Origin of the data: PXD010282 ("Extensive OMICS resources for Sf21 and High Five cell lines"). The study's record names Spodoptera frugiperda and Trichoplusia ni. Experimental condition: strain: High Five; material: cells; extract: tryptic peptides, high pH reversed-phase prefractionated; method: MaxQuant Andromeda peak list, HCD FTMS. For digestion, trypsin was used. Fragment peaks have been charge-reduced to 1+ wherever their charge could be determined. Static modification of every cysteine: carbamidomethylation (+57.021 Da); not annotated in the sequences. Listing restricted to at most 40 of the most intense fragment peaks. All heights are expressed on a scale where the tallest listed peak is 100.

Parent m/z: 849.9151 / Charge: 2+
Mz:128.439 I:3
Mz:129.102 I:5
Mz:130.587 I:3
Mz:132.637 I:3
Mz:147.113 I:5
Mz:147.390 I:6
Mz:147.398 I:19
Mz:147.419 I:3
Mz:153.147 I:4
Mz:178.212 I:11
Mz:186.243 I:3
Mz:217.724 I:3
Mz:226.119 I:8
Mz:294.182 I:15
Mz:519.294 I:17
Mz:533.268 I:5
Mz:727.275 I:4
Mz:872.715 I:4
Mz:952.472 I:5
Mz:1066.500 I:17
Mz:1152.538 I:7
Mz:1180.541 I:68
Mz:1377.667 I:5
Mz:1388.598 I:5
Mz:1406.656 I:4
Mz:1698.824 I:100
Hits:
1. LFREEYNNNPQFK: high
Calculated monoisotopic mass: 1697.8162 Da
Matched intensity: 68%
Bonds covered: 4 of 12
Protein match: Uncharacterized protein LOC113505954 (LOC113505954, A0A7E5WWU7)
Protein's organism: Trichoplusia ni
Observed mass: 1697.816 Da
Stretches of unproven order: L1-N8, P10-Q11
Peak annotations: 1698.824 is prec+, 1180.541 is b(9)+, 519.294 is y(4)+, 1066.500 is b(8)+, 294.182 is y(2)+, 147.113 is y(1)+, 129.102 is y(1)-H2O+